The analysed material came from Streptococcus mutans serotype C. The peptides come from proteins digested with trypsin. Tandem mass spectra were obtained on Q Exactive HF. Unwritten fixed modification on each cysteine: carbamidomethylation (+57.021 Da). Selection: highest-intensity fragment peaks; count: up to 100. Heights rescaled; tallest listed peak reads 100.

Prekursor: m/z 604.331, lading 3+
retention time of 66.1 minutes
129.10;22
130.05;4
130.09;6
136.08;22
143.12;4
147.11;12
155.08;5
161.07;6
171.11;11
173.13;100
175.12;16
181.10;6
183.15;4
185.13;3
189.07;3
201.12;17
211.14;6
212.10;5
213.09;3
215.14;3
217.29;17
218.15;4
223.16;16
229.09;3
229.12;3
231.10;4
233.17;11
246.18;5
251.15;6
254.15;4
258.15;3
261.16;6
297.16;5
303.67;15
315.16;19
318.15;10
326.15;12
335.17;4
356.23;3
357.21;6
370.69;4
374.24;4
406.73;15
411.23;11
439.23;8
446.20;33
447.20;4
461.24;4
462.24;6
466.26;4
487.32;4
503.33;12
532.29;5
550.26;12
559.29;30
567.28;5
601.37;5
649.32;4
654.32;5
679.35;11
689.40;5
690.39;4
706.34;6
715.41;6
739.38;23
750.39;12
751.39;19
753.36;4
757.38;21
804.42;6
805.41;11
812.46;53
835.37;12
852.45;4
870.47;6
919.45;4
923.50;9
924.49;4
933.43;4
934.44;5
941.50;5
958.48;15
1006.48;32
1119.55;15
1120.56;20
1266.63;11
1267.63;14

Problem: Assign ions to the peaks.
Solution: y1 at 147.11; y2 at 246.18; y3 at 374.24; y4 at 487.32; y5 at 601.37; y6 at 715.41; y7 at 812.46; y7++ at 406.73; y8 at 941.50; b2 at 211.14; b5 at 559.29; b7 at 757.38; b8 at 870.47; y1-H2O at 129.10; y1-NH3 at 130.09; y3-H2O at 356.23; y3-NH3 at 357.21; y8-H2O at 923.50; b7-H2O at 739.38; b8-H2O at 852.45; a2 at 183.15; PGY internal at 318.15; PNN internal at 326.15; PNNL internal at 439.23; PGYQ internal at 446.20; PNNLQ internal at 567.28; immonium Y at 136.08

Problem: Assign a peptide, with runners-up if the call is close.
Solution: IPGYQPTIEPNNLQVK
Probability correct: 99%